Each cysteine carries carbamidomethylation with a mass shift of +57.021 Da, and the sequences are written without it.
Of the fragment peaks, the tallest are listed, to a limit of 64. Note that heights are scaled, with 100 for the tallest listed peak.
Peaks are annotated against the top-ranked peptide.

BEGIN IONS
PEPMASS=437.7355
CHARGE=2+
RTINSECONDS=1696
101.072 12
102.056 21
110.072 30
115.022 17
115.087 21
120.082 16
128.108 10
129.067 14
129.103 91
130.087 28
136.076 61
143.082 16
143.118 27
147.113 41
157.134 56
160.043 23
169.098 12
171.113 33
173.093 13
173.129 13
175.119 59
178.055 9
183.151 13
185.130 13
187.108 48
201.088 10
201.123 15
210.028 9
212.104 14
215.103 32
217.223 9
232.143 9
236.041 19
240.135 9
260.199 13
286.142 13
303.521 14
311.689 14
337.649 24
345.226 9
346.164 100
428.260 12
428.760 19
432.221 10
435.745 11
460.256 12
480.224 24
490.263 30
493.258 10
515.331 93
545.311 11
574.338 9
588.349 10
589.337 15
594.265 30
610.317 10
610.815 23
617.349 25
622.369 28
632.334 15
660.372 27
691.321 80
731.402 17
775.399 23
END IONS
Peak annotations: 175.119 = y1 +R, 490.263 = y4 +VSE, 589.337 = y5 +V, 660.372 = y6 +A, 775.399 = y7 +D, 215.103 = b2 +VD, 286.142 = b3 +A, 187.108 = a2, 102.056 = imm(E)
What it could be:
  VDAVVSER (0.99)
Mods: none
Formula: C36H63N11O14
Explained intensity: 17%
Backbone bonds with an ion: 5 of 7
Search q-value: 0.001
From protein: Glycoside hydrolase family 3 C-terminal domain-containing protein (KB449_33230, A0ABT6TUG4)

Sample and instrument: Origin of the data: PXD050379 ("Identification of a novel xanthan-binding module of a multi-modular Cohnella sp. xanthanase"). The sample comes from Cohnella sp. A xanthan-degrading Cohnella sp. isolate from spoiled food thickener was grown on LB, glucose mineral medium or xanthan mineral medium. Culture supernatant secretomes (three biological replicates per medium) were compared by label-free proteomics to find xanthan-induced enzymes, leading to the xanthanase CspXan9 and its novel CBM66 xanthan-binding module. Sample conditions: strain: 56 VKM B-36720; genome: JAZDQE000000000; material: culture supernatant (secretome); extract: in-gel tryptic digest. Cleavage enzyme: trypsin. The measurements used Q Exactive HF as the mass spectrometer and HCD for fragmentation.